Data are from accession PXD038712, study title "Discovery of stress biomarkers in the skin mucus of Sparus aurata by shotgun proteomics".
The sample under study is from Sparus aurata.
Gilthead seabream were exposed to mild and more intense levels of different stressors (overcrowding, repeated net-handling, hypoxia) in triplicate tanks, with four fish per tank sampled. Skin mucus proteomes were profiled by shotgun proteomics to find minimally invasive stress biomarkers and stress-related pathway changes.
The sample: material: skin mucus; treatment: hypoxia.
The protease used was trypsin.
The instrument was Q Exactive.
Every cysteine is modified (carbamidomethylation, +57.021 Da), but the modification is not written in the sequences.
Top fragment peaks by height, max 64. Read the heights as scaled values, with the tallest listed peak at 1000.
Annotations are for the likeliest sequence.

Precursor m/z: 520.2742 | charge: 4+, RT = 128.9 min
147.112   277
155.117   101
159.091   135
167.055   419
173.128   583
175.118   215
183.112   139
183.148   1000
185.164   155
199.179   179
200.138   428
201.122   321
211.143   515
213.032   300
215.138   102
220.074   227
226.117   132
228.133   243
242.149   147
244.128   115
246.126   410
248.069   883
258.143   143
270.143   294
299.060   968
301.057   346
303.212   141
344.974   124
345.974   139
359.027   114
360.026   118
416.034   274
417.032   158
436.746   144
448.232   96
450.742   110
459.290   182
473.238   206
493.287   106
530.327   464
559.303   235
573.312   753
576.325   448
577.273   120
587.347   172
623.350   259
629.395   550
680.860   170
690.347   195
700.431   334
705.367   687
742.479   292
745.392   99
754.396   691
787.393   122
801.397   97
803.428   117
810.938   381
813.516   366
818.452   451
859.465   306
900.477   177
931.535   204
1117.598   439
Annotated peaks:
ion	m/z
y1 +K	147.11
y2 +R	303.21
y4 +CI	576.33
y5 +E	705.37
y6 +L	818.45
y7 +L	931.54
y9 +GE	1117.60
y9++	559.30
y10++ +K	623.35
y11++ +D	680.86
y12++ +F	754.40
y13++ +L	810.94
y14++ +P	859.47
y14+++	573.31
b2 +SC	248.07
y3-NH3++	200.14
y12-H2O++	745.39
a2	220.07
PLFD internal	473.24
Possible identities:
1. SCLPLFDKGELLECIRK (0.99)
Modifications: only the fixed ones | Formula: C91H152N24O27S2 | Monoisotopic mass: 2077.0700 Da | Precursor mass error: -1.1 ppm | Intensity explained: 39% | Cleavages seen: 13 of 16 | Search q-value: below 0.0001 | Protein: Branched-chain-amino-acid aminotransferase (BCAT2, A0A671XD21) | Location: 179-195 | Order not shown by the fragments: S1-C2, G9-E10, C14-I15